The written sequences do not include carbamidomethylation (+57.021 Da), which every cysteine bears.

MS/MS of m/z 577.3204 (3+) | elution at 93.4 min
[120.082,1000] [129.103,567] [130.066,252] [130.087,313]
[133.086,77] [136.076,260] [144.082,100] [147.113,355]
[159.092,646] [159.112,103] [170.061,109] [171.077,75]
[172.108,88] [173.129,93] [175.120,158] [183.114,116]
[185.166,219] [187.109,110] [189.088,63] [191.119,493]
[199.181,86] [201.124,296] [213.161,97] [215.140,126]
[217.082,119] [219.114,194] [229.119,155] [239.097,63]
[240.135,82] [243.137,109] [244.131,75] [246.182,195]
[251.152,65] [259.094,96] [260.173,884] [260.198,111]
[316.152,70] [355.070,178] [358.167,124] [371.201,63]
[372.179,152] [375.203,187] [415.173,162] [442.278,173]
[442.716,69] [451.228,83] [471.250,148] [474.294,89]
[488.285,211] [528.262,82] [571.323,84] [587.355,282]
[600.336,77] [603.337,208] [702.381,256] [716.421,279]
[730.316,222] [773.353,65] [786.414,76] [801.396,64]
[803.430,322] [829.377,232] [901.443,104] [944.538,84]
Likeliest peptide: KDKEVWDILEEVVK 0.99
Modifications: none | Precursor error: +5.5 ppm | Cleavages seen: 10 of 13 | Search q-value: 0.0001 | Observed mass: 1728.939 Da | Residues whose order the peaks leave open: K1-D2, K3-V5
Assignments:
[120.082,1000] [unknown] [129.103,567] [y(1)-18] [130.066,252] [unknown] [130.087,313] [y(1)-17]
[133.086,77] [unknown] [136.076,260] [unknown] [144.082,100] [unknown] [147.113,355] [y(1)]
[159.092,646] [W immonium] [159.112,103] [unknown] [170.061,109] [unknown] [171.077,75] [unknown]
[172.108,88] [unknown] [173.129,93] [y(3)^2] [175.120,158] [unknown] [183.114,116] [unknown]
[185.166,219] [unknown] [187.109,110] [unknown] [189.088,63] [unknown] [191.119,493] [unknown]
[199.181,86] [unknown] [201.124,296] [unknown] [213.161,97] [unknown] [215.140,126] [unknown]
[217.082,119] [unknown] [219.114,194] [unknown] [229.119,155] [unknown] [239.097,63] [unknown]
[240.135,82] [unknown] [243.137,109] [unknown] [244.131,75] [b(2)] [246.182,195] [y(2)]
[251.152,65] [unknown] [259.094,96] [unknown] [260.173,884] [unknown] [260.198,111] [unknown]
[316.152,70] [unknown] [355.070,178] [unknown] [358.167,124] [unknown] [371.201,63] [unknown]
[372.179,152] [LEE internal] [375.203,187] [unknown] [415.173,162] [unknown] [442.278,173] [unknown]
[442.716,69] [b(7)-17^2] [451.228,83] [b(7)^2] [471.250,148] [DILE internal] [474.294,89] [y(4)]
[488.285,211] [unknown] [528.262,82] [unknown] [571.323,84] [p-18^3] [587.355,282] [unknown]
[600.336,77] [b(5)] [603.337,208] [y(5)] [702.381,256] [unknown] [716.421,279] [y(6)]
[730.316,222] [unknown] [773.353,65] [unknown] [786.414,76] [b(6)] [801.396,64] [unknown]
[803.430,322] [unknown] [829.377,232] [unknown] [901.443,104] [b(7)] [944.538,84] [y(8)]

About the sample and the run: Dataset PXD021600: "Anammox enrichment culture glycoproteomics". Organisms in this study: Candidatus Kuenenia stuttgartensis and Candidatus Brocadia sapporoensis. Sample conditions: material: enrichment culture biomass. The peptides result from digestion with trypsin. Instrument: Q Exactive (fragmentation by HCD).